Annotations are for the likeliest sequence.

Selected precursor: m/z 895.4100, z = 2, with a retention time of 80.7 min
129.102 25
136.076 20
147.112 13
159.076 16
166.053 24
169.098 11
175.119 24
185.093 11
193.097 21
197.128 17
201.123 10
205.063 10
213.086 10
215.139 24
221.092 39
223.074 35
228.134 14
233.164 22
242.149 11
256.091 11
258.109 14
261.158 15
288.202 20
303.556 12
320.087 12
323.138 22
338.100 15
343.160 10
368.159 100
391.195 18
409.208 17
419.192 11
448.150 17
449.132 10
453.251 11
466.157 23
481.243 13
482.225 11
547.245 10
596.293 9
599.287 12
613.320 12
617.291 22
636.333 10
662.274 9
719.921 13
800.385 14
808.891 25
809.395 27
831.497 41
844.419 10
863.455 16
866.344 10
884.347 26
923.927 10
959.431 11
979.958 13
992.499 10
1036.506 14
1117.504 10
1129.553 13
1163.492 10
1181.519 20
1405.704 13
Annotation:
- y1, 166.05
- y2, 223.07
- y3, 338.10
- y4, 466.16
- y8, 884.35
- y11, 1181.52
- b2, 221.09
- b3, 368.16
- b4, 481.24
- y2-CH4SO, 159.08
- y2-H2O, 205.06
- y3-H2O, 320.09
- y4-H2O, 448.15
- y4-NH3, 449.13
- y8-H2O, 866.34
- y11-H2O, 1163.49
- b9-NH3, 1036.51
- a2, 193.10
- a4, 453.25
- internal DVQ, 343.16
- internal VFGD, 419.19
- internal PTVFGD, 617.29
- imm(Y), 136.08
Sequence: GYFIQPTVFGDVQDGM(ox)
Posterior probability: 99%
Other contenders: none
PTMs: oxidation on M16
Formula: C81H116N18O26S
Calculated mass: 1788.8029 Da
Precursor mass error: +1.4 ppm
Bonds covered: 9 of 15
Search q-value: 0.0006
Protein: Aldehyde dehydrogenase, mitochondrial (ALDH2, P20000)
Species: Bos taurus
Cleavage: one end was not made by the enzyme
Order not shown by the fragments: G1-Y2, P6-V8, F9-V12

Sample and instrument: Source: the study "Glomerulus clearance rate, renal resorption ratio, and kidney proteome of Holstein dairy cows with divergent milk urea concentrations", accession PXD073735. This one is from Bos taurus. Sample details: strain: German Holstein; material: kidney cortex and medulla; medium: total mixed ration, 15% crude protein. The proteins had been digested by trypsin. Mass spectrometer used: Q Exactive HF.